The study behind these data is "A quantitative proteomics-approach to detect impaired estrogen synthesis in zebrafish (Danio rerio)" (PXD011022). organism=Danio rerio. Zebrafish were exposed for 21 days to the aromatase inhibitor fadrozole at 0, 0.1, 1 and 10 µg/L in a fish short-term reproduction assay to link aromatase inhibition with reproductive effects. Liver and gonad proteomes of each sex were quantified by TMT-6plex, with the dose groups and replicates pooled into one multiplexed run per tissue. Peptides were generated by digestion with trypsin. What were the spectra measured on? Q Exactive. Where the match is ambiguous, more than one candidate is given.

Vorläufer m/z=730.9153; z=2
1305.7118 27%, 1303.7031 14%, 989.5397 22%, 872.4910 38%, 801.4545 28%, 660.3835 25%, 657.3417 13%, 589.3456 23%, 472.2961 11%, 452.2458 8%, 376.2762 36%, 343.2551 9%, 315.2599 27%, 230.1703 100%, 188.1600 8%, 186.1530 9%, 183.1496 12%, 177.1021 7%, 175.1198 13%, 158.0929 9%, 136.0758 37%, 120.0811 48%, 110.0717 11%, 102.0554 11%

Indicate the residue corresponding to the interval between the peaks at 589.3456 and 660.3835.
The spacing of 71.0379 matches alanine (A), whose residue mass is 71.0371.

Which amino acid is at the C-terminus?
Residue: arginine (R).

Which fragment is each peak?
y1 (175.1198), y5 (589.3456), y6 (660.3835), y9 (989.5397), b1 (343.2551), b2 (472.2961), b5 (801.4545), b6 (872.4910), y1-NH3 (158.0929), a1 (315.2599), imm(E) (102.0554), imm(F) (120.0811), tag ion (230.1703)

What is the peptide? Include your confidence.
[+229.1629]-IESLEAPIFGR
Confidence: 99%

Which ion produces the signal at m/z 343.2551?
Peak m/z 343.2551 -> b1: the first residue (I), charge 1+.

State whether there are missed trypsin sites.
Missed sites: 0.

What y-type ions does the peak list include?
y1, y5, y6 and y9.

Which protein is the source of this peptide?
Lysophosphatidylcholine acyltransferase 2 (lpcat2, Q502J0), residues 149 to 159.